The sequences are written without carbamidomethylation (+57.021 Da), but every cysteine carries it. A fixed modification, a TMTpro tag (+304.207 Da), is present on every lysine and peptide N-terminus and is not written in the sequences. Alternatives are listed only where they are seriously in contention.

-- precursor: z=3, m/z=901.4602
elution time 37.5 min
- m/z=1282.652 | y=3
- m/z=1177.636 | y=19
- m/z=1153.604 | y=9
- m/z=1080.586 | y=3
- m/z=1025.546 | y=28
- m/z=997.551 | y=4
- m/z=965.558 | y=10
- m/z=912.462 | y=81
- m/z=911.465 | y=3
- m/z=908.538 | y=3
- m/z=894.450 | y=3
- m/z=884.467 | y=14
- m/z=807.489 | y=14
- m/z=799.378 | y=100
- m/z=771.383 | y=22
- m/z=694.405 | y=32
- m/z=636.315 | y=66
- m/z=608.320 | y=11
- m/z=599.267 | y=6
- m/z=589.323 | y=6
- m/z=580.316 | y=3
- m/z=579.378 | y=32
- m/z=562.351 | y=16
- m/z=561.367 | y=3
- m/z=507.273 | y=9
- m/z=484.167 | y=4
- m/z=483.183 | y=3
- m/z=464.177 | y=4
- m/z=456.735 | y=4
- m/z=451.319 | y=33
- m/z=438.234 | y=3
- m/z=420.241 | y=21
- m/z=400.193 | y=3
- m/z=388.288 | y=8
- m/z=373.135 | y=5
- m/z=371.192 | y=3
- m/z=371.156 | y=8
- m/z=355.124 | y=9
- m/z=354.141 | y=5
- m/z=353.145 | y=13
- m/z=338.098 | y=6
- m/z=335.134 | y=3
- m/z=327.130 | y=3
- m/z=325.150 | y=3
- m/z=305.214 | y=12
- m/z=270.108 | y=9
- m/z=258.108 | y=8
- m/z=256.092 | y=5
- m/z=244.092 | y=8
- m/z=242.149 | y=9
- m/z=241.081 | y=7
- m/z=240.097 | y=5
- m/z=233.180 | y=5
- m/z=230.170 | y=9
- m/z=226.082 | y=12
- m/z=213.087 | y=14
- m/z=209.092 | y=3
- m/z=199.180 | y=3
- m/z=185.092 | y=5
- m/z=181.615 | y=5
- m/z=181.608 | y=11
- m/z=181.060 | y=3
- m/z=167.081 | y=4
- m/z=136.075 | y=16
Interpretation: DSEYLLQENEPDGTLDQK, probability 0.99
Modifications: only the fixed ones
Intensity explained: 85%
Cleavages seen: 16 of 17
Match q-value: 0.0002
Measured neutral mass: 2701.359 Da
Order not fixed by the main ion series: N9-E10
Fragment assignments: 136.075 -> immonium Y, 185.092 -> internal PD-CO, 213.087 -> internal PD, 226.082 -> internal EN-H2O, 240.097 -> internal QE-H2O, 242.149 -> internal LQ, 244.092 -> internal EN, 258.108 -> internal QE, 270.108 -> internal PDG, 305.214 -> tag ion, 355.124 -> internal ENE-H2O, 371.156 -> internal PDGT, 371.192 -> internal LQE, 373.135 -> internal ENE, 420.241 -> b1, 451.319 -> y1, 507.273 -> b2, 561.367 -> y2-H2O, 562.351 -> y2-NH3, 579.378 -> y2, 580.316 -> y8-H2O(2+), 589.323 -> y8(2+), 599.267 -> internal PDGTLD, 608.320 -> a3, 636.315 -> b3, 694.405 -> y3, 771.383 -> a4, 799.378 -> b4, 807.489 -> y4, 884.467 -> a5, 894.450 -> b5-H2O, 908.538 -> y5, 912.462 -> b5, 965.558 -> y6, 997.551 -> a6, 1025.546 -> b6, 1080.586 -> y7, 1153.604 -> b7, 1177.636 -> y8, 1282.652 -> b8

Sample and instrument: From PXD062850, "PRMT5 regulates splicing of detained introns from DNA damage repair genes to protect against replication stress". Sample species: Homo sapiens. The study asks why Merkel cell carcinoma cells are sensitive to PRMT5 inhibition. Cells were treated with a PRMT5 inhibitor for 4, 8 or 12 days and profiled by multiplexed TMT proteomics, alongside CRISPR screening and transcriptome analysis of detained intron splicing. Recorded for this sample: material: Merkel cell carcinoma cells. Peptides were generated by digestion with trypsin. Peptides were fragmented with HCD and the spectra were recorded on Orbitrap Eclipse.